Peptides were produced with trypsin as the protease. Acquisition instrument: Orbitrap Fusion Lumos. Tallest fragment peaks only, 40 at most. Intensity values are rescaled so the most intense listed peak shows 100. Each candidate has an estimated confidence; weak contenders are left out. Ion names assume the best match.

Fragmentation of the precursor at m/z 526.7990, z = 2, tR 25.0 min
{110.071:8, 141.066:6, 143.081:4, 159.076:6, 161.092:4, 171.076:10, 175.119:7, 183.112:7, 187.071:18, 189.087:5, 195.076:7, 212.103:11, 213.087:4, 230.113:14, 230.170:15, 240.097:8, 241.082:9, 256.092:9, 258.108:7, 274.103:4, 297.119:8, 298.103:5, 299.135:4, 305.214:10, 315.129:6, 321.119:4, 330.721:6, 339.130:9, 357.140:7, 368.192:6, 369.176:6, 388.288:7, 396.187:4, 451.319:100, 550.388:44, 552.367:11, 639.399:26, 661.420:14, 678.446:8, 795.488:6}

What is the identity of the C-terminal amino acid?
The residue is lysine (K).

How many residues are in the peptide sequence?
Residue count: 7.

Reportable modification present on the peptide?
Yes, record a TMTpro tag on K7.

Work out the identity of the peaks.
m/z 159.076: EG-CO internal
m/z 161.092: ST-CO internal
m/z 171.076: ST-H2O internal
m/z 187.071: EG internal
m/z 189.087: ST internal
m/z 230.113: a2
m/z 240.097: b2-H2O
m/z 241.082: b2-NH3
m/z 258.108: b2
m/z 297.119: b3-H2O
m/z 298.103: b3-NH3
m/z 305.214: tag ion
m/z 315.129: b3
m/z 396.187: b4-H2O
m/z 451.319: y1
m/z 552.367: y2
m/z 639.399: y3
m/z 795.488: y5

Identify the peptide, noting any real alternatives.
  QEGVSTK[+304.2071] (confidence 98%)

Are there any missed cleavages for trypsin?
Missed cleavages: none.

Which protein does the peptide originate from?
General transcription factor 3C polypeptide 1 (Gtf3c1, Q8K284), residues 647 to 653.

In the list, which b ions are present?
b2 and b3.

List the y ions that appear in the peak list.
y1, y2, y3 and y5.